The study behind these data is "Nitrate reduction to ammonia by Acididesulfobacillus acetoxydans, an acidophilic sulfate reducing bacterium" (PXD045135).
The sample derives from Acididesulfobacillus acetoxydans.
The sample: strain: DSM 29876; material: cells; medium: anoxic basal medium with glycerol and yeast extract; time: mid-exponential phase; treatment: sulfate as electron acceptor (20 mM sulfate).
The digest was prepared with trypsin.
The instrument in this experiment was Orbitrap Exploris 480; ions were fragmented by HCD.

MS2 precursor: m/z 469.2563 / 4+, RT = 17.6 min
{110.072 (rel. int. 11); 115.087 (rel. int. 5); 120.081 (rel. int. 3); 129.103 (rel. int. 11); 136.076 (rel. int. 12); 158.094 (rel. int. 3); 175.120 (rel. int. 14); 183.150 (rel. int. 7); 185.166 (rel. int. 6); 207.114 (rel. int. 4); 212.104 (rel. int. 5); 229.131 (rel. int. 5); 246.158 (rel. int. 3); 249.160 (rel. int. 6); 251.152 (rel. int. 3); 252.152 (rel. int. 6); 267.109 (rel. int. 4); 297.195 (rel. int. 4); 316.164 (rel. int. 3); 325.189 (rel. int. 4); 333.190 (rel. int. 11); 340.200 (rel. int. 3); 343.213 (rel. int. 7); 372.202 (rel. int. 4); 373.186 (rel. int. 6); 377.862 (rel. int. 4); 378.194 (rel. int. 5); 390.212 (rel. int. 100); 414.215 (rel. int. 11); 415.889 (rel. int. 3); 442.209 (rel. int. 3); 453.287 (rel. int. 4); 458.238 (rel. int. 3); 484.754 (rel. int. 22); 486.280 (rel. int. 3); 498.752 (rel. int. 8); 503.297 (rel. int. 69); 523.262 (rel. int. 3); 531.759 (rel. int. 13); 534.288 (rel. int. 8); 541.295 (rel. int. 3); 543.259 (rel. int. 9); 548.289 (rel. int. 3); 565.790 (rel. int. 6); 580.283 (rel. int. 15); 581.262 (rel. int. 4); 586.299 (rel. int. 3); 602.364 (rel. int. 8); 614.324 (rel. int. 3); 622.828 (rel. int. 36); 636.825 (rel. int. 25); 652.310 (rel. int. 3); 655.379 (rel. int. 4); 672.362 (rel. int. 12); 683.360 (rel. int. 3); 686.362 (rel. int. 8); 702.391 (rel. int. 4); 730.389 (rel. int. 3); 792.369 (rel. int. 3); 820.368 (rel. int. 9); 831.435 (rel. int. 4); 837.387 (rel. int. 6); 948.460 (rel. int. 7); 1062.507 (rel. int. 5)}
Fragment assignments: 175.120 [y1 +R], 246.158 [y2 +A], 333.190 [y3 +S], 390.212 [y4 +G], 503.297 [y5 +I], 252.152 [y5^2], 602.364 [y6 +V], 414.215 [b3 +YLH], 543.259 [b4 +E], 820.368 [b7 +GGY], 948.460 [b8 +K], 1062.507 [b10 +GG], 531.759 [b10^2], 580.283 [b11^2 +P], 636.825 [b12^2 +I], 686.362 [b13^2 +V], 158.094 [y1-NH3], 229.131 [y2-NH3], 316.164 [y3-NH3], 372.202 [y4-H2O], 373.186 [y4-NH3], 249.160 [a2], 792.369 [a7], 212.104 [int. GGP], 251.152 [int. LH], 267.109 [int. HE], 325.189 [int. GGPI], 340.200 [int. KGGP], 110.072 [imm H], 136.076 [imm Y]
Peptide candidates:
1. YLHEGGYKGGPIVIGSAR [0.99]
PTMs: none
Molecular formula: C85H132N24O24
Theoretical neutral mass: 1872.9846 Da
Cleavages seen: 12 of 17
Protein: FAD-dependent pyridine nucleotide-disulfide oxidoreductase (DEACI_0789, A0A8S0WHM5)
Order not shown by the fragments: Y1-H3, G5-Y7